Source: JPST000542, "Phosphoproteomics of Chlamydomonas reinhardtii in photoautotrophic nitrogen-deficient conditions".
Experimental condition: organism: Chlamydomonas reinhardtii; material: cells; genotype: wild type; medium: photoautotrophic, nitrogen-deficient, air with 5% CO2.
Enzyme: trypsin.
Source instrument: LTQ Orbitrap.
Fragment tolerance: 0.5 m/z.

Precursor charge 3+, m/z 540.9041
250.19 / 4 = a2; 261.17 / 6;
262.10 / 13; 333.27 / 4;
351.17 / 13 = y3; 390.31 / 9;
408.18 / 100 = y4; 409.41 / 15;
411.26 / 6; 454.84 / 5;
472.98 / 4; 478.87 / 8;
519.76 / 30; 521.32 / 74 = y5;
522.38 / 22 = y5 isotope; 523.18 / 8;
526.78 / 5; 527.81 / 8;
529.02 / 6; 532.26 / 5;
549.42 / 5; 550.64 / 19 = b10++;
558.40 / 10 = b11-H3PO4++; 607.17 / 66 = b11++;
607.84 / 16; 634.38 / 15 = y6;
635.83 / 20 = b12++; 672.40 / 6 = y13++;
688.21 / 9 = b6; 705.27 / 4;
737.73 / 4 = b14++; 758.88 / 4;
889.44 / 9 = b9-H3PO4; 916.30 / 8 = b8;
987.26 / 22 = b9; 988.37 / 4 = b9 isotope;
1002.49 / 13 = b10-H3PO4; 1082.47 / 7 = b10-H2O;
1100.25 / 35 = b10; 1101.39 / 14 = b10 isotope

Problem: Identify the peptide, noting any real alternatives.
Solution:
1. NYS[+79.9663]AGDLDAILGGM[+15.9949]K [probable]

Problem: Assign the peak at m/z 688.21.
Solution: The peak at m/z 688.21 is the ion b6, which here means the first 6 residues (NYSAGD), charge 1+.

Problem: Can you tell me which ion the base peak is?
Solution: The signal at m/z 408.18 is annotated y4: the last 4 residues (GGMK), charge 1+.